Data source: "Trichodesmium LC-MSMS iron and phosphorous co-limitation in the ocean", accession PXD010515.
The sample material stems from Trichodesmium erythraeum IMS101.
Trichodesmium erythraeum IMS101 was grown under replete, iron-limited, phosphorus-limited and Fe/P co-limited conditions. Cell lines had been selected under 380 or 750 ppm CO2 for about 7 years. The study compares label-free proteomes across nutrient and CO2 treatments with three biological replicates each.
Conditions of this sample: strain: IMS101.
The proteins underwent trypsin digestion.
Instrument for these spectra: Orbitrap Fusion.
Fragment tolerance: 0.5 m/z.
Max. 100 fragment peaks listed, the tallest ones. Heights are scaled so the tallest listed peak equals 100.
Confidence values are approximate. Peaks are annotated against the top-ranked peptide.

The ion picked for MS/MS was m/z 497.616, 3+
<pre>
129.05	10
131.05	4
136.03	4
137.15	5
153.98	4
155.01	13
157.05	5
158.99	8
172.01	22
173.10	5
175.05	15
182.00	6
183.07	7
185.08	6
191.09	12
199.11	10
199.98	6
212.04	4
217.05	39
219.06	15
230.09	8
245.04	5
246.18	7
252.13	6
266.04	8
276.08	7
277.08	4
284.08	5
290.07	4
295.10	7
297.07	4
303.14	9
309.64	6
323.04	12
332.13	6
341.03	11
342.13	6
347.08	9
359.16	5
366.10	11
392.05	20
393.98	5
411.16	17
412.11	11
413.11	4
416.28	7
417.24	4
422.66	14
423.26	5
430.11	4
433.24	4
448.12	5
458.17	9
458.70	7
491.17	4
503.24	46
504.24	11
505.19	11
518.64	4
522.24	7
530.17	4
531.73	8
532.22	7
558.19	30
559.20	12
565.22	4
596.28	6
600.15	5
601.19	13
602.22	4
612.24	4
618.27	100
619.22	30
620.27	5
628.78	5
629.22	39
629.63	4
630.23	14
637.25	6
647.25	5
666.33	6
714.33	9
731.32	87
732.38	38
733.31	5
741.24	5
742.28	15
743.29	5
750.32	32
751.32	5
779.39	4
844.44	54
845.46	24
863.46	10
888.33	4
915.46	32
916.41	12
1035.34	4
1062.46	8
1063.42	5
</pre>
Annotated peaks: 175.05 (y1) | 303.14 (y2) | 416.28 (y3) | 503.24 (y4) | 618.27 (y5) | 731.32 (y6) | 366.10 (y6(2+)) | 844.44 (y7) | 422.66 (y7(2+)) | 915.46 (y8) | 458.17 (y8(2+)) | 1062.46 (y9) | 531.73 (y9(2+)) | 647.25 (b7) | 157.05 (y1-H2O) | 601.19 (y5-NH3) | 714.33 (y6-NH3) | 182.00 (b2-H2O) | 284.08 (b3-NH3) | 341.03 (b4-NH3) | 411.16 (b5-H2O) | 558.19 (b6-H2O) | 629.22 (b7-H2O) | 742.28 (b8-H2O) | 172.01 (a2) | 504.24 (y4 isotope) | 602.22 (y5-NH3 isotope) | 619.22 (y5 isotope) | 732.38 (y6 isotope) | 845.46 (y7 isotope) | 916.41 (y8 isotope) | 1063.42 (y9 isotope)
Best candidate: QATGAFALIDSLKR
Estimated probability: 99%
Not ruled out: none
Modified residues: none; Elemental formula: C66H111N19O20; Calculated monoisotopic mass: 1489.8253 Da; Protein: Acetolactate synthase (Tery_2843, Q110Q7); Position in protein: 11-24; Taxon: Trichodesmium erythraeum; Residues whose order the peaks leave open: Q1-A5